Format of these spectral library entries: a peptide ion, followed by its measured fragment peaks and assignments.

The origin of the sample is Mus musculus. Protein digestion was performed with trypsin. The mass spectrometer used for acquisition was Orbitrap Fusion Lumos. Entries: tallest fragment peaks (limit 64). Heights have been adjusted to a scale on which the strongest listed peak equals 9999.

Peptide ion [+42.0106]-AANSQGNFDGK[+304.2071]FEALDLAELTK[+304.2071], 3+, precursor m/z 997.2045
BEGIN PEAKS
119.426|424
120.082|1078 = immonium F
141.067|626
159.092|408
173.150|523
185.093|1506 = b2
185.131|586 = AL internal
186.089|2807 = AN internal
201.089|545 = EA internal
201.124|477 = LD-28 internal
229.119|632 = LD internal
230.171|2309
254.117|588
255.111|746 = ANS-18 internal
273.121|1019 = ANS internal
277.120|476 = FE internal
299.136|1288 = b3
300.159|746 = ALD internal
305.215|2268 = cleaved tag
348.159|698 = FEA internal
368.161|1213 = b4-18
384.157|965
386.171|2032 = b4
387.162|529 = NSQG internal
388.289|2519
429.199|575 = EALD internal
451.323|7353 = y1
489.211|698
490.331|577 = GK[+304.2071] internal
552.270|757
552.371|9999 = y2
571.248|854 = b6
605.363|970 = DGK[+304.2071] internal
665.456|4389 = y3
701.345|590
718.853|517 = b11(2+)
745.342|461
747.858|546
752.421|1256
766.454|1217
794.497|2722 = y4
799.436|506
815.350|689
832.376|538
865.533|2815 = y5
866.552|652
881.493|620
921.437|515
923.495|926
952.509|596
953.516|638
1030.036|495
1030.558|514
1057.551|556
1065.600|1384
1071.581|556
1093.651|727 = y7
1180.625|1107
1270.648|739
1327.693|560
1499.780|552
END PEAKS
Match confidence: 0.99

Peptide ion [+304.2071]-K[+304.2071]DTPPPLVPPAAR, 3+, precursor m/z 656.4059
BEGIN PEAKS
110.072|1667
167.119|688
173.150|756
175.120|4016 = y1
211.146|1181 = PL internal
230.172|4075
266.154|1075 = PPA internal
305.214|1934 = cleaved tag
310.215|676 = PLV internal
323.227|881
337.191|1087 = PPAA internal
354.217|1715
379.272|820
388.290|1009
407.268|1421 = PPLV internal
414.249|922 = y4
426.777|6475 = b2(2+)
451.263|2437
455.292|1232
459.285|1407 = y9(2+)
463.304|851
468.296|1588 = b3-18(2+)
477.304|3886 = b3(2+)
494.276|3753 = y5-17
494.828|702
503.814|942
504.320|2080 = PPPLV internal
511.301|9999 = y5
511.835|766
516.826|946 = b4-18(2+)
525.828|1226 = b4(2+)
560.359|671
574.354|903 = b5(2+)
582.401|724
610.372|1554 = y6
679.419|1090 = b7(2+)
696.425|1282
697.432|2076
723.460|936 = y7
770.482|866
798.475|1099
820.508|5994 = y8
852.547|1666 = b2
853.539|961
898.528|657
904.036|777
906.042|702
906.550|3358
907.047|4290
917.563|5935 = y9
953.589|782 = b3
1014.613|6926 = y10
1071.641|1236
1115.656|5358 = y11
1156.696|1059
1157.683|1160
1158.701|944
1230.698|1315 = y12
1645.943|928
1654.968|1360
1655.976|1556
1656.984|2435
1657.932|1859
1658.968|1608
END PEAKS
Match confidence: 0.99

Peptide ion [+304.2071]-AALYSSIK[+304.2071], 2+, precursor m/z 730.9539
BEGIN PEAKS
101.072|1162
101.687|795
110.072|6963
111.643|840
118.035|855
136.077|2341 = immonium Y
146.093|1348
153.069|888
156.078|1071
169.135|2435
173.151|1483
175.120|1297
212.103|1444
213.090|1062
226.119|1146
230.172|9999
233.181|1748
293.526|1056
305.216|7578 = cleaved tag
323.227|3382
325.189|1602
348.260|2045 = a1
352.041|874
376.254|6132 = b1
377.253|1445
388.290|2481
406.264|2809
447.293|5438 = b2
451.322|7351 = y1
468.283|2495
508.345|1520
519.347|1715
547.323|2890
560.379|5291 = b3
564.408|1492 = y2
582.327|5009
590.360|1133
618.351|7250
650.396|997
651.435|1945 = y3
678.452|1127
696.430|1211
703.437|1665
711.444|1550
723.436|1786 = b4
738.468|1916 = y4
739.473|1959
751.434|1472
793.423|2555
811.474|1311
864.500|1017
879.503|1526 = b6-18
880.487|1355
892.490|1919
897.491|1037 = b6
898.493|2121
901.542|1434 = y5
1086.660|1509
1107.671|1107
1157.680|1168
1305.773|3891
1306.783|4782
1307.768|3380
END PEAKS
Match confidence: 0.99